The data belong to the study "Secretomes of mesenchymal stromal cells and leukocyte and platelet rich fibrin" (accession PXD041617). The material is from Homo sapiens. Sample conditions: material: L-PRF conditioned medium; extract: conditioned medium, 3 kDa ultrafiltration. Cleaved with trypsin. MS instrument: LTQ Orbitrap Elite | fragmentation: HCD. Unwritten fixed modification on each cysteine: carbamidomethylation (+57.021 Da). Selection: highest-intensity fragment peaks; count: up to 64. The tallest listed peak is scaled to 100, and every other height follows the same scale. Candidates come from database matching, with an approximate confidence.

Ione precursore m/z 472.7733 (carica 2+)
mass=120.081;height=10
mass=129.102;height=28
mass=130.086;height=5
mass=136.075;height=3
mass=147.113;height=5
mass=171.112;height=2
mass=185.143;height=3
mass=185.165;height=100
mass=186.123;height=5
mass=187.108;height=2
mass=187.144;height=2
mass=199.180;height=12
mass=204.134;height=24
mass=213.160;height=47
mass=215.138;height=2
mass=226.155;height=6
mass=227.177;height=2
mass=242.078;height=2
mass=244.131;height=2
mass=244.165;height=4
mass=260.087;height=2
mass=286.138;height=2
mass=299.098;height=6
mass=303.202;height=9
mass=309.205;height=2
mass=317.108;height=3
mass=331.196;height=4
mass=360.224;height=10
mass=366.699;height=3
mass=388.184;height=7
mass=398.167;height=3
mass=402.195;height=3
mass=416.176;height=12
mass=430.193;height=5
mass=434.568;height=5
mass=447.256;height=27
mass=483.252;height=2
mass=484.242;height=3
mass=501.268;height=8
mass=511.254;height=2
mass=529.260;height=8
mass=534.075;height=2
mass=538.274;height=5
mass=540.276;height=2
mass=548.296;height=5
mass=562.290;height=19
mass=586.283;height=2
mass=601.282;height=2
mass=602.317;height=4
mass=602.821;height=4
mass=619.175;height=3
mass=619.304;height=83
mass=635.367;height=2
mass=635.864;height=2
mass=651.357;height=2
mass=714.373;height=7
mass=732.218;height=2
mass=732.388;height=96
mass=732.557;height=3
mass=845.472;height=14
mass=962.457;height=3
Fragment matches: 185.165 (a2); 732.388 (y8); 619.304 (y7); 213.160 (b2); 129.102 (y1-H2O); 447.256 (y5); 204.134 (y2); 845.472 (y9); 199.180 (internal LI-CO); 360.224 (y4); 303.202 (y3); 714.373 (y8-H2O); 147.113 (y1); 186.123 (y2-H2O); 130.086 (y1-NH3); 366.699 (y8++); 317.108 (internal GDSG); 171.112 (internal IG); 244.131 (internal SGV); 286.138 (internal IGD); 187.108 (y2-NH3); 260.087 (internal GDS); 242.078 (internal GDS-H2O); 227.177 (internal LI)
Suggested sequence: VLIGDSGVGK
Confidence: 0.99
Molecular formula: C41H73N11O14; Mass error: -1.9 ppm; Bond coverage: 8 of 9; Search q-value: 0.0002; Precursor neutral mass: 943.532 Da